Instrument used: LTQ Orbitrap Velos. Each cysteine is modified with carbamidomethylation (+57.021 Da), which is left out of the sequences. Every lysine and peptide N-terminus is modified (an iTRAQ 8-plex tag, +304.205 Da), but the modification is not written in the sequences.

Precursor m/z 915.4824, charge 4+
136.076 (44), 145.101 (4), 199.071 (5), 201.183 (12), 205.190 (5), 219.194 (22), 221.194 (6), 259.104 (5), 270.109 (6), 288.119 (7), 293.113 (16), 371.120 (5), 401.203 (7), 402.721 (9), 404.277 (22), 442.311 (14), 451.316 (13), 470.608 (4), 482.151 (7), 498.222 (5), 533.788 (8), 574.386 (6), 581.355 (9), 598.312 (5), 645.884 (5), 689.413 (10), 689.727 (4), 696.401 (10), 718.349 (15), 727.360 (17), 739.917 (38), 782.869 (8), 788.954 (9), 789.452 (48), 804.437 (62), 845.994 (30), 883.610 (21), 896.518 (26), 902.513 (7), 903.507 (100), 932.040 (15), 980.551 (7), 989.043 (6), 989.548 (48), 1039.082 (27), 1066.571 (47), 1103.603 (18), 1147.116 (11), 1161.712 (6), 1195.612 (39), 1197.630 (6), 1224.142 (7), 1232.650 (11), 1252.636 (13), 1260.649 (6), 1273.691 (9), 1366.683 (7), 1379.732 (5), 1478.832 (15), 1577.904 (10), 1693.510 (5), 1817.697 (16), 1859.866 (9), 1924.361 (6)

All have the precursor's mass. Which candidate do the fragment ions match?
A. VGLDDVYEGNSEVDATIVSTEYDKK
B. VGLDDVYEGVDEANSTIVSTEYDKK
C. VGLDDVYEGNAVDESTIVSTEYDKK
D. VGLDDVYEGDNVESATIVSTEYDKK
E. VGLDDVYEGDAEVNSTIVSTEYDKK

Best fit: A
How many b and y ions does each candidate match? 28 for A, 22 for B, 24 for C, 23 for D and 22 for E.

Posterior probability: 0.99
Assignments: 136.076 (Y immonium); 259.104 (int(GNS)); 270.109 (int(DAT-H2O)); 288.119 (int(DAT)); 293.113 (int(YE)); 401.203 (int(DATI)); 404.277 (b1); 442.311 (y2 2+); 451.316 (y1); 574.386 (b3); 581.355 (y4 2+); 645.884 (y5 2+); 689.413 (b4); 696.401 (y6 2+); 739.917 (y7 2+); 789.452 (y8 2+); 804.437 (b5); 845.994 (y9 2+); 883.610 (y2); 896.518 (y10 2+); 903.507 (b6); 932.040 (y11 2+); 980.551 (y12-H2O 2+); 989.548 (y12 2+); 1039.082 (y13 2+); 1066.571 (b7); 1103.603 (y14 2+); 1147.116 (y15 2+); 1161.712 (y4); 1195.612 (b8); 1224.142 (y17-NH3 2+); 1232.650 (y17 2+); 1252.636 (b9); 1366.683 (b10); 1478.832 (y7); 1577.904 (y8)